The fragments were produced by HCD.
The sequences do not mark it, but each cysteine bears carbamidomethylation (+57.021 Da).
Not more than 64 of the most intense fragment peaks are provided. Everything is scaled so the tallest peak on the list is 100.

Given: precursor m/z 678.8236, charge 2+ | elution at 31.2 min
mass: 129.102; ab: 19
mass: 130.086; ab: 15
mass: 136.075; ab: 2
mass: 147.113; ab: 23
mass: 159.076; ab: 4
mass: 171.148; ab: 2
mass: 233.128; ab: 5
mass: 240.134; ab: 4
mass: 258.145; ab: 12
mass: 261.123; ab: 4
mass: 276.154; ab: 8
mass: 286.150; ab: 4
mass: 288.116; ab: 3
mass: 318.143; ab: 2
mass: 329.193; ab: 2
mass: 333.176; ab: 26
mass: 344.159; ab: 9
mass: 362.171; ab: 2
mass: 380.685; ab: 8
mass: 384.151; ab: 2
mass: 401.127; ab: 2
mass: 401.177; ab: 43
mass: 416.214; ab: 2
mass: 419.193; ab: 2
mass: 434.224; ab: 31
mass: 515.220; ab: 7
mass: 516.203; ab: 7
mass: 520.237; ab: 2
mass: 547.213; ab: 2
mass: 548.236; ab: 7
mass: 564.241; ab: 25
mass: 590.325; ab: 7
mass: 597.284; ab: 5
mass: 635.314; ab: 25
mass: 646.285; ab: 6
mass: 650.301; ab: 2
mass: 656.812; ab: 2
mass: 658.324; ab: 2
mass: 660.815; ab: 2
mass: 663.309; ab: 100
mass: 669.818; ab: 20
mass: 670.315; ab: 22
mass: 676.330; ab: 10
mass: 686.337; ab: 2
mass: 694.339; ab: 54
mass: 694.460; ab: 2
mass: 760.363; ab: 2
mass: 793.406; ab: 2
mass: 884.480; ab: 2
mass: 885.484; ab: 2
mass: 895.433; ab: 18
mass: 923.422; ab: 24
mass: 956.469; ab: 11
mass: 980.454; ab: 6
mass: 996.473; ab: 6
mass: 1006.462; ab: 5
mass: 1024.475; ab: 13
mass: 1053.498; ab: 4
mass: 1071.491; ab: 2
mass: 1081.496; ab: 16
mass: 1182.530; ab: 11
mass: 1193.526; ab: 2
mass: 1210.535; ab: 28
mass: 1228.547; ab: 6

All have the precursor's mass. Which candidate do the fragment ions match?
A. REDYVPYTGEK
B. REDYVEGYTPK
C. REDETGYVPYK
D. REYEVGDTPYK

A (REDYVPYTGEK).

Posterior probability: 99%
Peak assignments: 129.102 -> y1-H2O, 130.086 -> y1-NH3, 136.075 -> imm. Y, 147.113 -> y1, 159.076 -> internal-TG, 233.128 -> internal-PY-CO, 258.145 -> y2-H2O, 261.123 -> internal-PY, 276.154 -> y2, 286.150 -> b2, 288.116 -> internal-TGE, 333.176 -> y3, 344.159 -> internal-PYT-H2O, 362.171 -> internal-PYT, 380.685 -> b6^2, 384.151 -> b3-NH3, 401.177 -> b3, 416.214 -> y4-H2O, 419.193 -> internal-PYTG, 434.224 -> y4, 547.213 -> b4-NH3, 548.236 -> internal-PYTGE, 564.241 -> b4, 597.284 -> y5, 635.314 -> a5, 646.285 -> b5-NH3, 663.309 -> b5, 669.818 -> precursor-H2O^2, 670.315 -> precursor-NH3^2, 676.330 -> y6-H2O, 694.339 -> y6, 760.363 -> b6, 793.406 -> y7, 895.433 -> a7, 923.422 -> b7, 956.469 -> y8, 996.473 -> a8, 1006.462 -> b8-H2O, 1024.475 -> b8, 1053.498 -> a9, 1071.491 -> y9, 1081.496 -> b9, 1182.530 -> y10-H2O, 1210.535 -> b10